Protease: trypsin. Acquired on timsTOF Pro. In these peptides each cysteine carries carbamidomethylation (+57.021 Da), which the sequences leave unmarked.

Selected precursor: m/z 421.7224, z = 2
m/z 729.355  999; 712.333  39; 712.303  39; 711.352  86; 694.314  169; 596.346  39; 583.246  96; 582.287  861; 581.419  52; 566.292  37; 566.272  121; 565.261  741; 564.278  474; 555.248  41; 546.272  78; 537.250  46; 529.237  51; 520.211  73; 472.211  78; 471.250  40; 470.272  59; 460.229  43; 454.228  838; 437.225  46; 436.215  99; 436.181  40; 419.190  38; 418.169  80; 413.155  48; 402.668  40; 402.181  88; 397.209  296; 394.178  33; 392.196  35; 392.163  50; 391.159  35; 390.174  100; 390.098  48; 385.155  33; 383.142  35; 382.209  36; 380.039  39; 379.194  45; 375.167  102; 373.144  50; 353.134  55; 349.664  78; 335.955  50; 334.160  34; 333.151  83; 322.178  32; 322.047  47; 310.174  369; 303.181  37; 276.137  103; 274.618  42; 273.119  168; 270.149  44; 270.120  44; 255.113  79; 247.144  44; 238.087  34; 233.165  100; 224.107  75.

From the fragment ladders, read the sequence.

The precursor at m/z 421.7224, charge 2+, has a neutral mass of 841.430 Da.

Beginning at water plus a proton (19.018), read the y ions from the C-terminus:
y2 310.174: +291.156 = possibly K + Y (order not shown)
y3 397.209: +87.035 = S
y4 454.228: +57.019 = G
y5 582.287: +128.059 = Q
y6 729.355: +147.068 = F
Between the last y ion and the whole peptide (MH+): 113.08 = L/I

That gives LFQGS[gap 291.156]; these steps do not settle the rest. L = Leu or Ile.

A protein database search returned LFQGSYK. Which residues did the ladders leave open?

291.156 = YK (calculated 291.158)
Whole peptide: calculated 841.433 Da, measured 841.430.

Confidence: 99%
Ion assignments: 310.174 [y2], 397.209 [y3], 454.228 [y4], 582.287 [y5], 729.355 [y6], 379.194 [y3-H2O], 436.215 [y4-H2O], 564.278 [y5-H2O], 565.261 [y5-NH3], 711.352 [y6-H2O], 712.333 [y6-NH3], 233.165 [a2], 273.119 [internal QGS], 436.181 [internal QGSY]